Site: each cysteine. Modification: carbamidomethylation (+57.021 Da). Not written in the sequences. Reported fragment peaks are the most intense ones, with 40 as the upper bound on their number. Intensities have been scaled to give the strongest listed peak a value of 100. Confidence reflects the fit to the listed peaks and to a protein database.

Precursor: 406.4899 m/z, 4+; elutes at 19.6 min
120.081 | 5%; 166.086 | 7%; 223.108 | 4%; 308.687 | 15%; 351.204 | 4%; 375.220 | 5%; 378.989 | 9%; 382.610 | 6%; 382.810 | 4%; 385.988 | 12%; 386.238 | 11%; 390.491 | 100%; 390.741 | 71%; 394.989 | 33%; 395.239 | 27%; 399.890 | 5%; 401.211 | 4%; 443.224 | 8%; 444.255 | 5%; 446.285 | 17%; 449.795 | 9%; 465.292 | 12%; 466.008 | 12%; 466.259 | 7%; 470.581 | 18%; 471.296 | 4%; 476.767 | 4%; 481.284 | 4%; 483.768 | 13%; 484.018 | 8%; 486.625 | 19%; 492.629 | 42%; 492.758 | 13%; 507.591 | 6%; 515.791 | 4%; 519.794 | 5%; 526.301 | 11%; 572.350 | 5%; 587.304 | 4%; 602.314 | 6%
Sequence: SRVTKVVKGGKLM(ox)GF - 90%
Mods: oxidation on M13 | Chemical formula: C72H127N21O19S | Theoretical neutral mass: 1621.9338 Da | Explained intensity: 44% | Bonds covered: 6 of 14 | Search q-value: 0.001 | Measured neutral mass: 1621.930 Da
Peak assignments: 390.491 = p-CH4SO++++; 390.741 = p-CH4SO++++ isotope; 486.625 = b14+++; 526.301 = y10++; 449.795 = b8++; 166.086 = y1; 444.255 = b4; 572.350 = b5; 120.081 = immonium F; 223.108 = y2; 351.204 = y10+++; 476.767 = y9++

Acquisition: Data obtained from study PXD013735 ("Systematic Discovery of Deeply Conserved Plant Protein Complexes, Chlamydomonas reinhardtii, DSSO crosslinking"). Biological source: Chlamydomonas reinhardtii. Protease for the digest: chymotrypsin. The measurements used Orbitrap Fusion Lumos as the mass spectrometer and CID for fragmentation.